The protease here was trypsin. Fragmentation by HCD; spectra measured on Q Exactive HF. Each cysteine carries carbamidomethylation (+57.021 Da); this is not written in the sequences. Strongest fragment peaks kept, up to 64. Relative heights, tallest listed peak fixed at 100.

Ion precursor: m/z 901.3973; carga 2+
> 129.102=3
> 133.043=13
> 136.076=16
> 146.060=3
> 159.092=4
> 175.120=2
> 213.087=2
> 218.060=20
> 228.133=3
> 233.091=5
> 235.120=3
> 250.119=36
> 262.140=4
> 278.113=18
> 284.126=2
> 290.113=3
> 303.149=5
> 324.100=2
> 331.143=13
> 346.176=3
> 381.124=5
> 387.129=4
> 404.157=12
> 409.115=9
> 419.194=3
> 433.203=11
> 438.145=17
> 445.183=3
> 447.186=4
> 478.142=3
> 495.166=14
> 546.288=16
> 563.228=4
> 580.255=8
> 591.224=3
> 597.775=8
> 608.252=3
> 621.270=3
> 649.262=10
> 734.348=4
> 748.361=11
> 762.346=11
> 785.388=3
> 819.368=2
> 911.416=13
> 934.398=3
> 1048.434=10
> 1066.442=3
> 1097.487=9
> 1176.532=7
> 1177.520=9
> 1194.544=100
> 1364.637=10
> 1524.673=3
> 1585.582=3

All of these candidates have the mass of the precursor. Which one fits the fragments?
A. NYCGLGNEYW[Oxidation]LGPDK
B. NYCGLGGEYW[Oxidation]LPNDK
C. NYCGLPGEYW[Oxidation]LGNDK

C, peptide NYCGLPGEYW[Oxidation]LGNDK. Counting the matched b and y ions gives 9 for A, 9 for B and 14 for C.

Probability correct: 90%
Matched peaks: 129.102 = y1-18, 133.043 = C(cam) immonium, 136.076 = Y immonium, 159.092 = W immonium, 218.060 = int CG, 250.119 = a2, 262.140 = y2, 278.113 = b2, 284.126 = int PGE, 324.100 = int YC, 331.143 = int CGL, 381.124 = int YCG, 433.203 = y4, 438.145 = b3, 447.186 = int PGEY, 478.142 = b4-17, 495.166 = b4, 546.288 = y5, 580.255 = a5, 591.224 = b5-17, 597.775 = y10^2, 608.252 = b5, 649.262 = int PGEYW[Oxidation], 748.361 = y6, 762.346 = int PGEYW[Oxidation]L, 911.416 = y7, 1097.487 = y9, 1176.532 = y10-18, 1177.520 = y10-17, 1194.544 = y10, 1364.637 = y12, 1524.673 = y13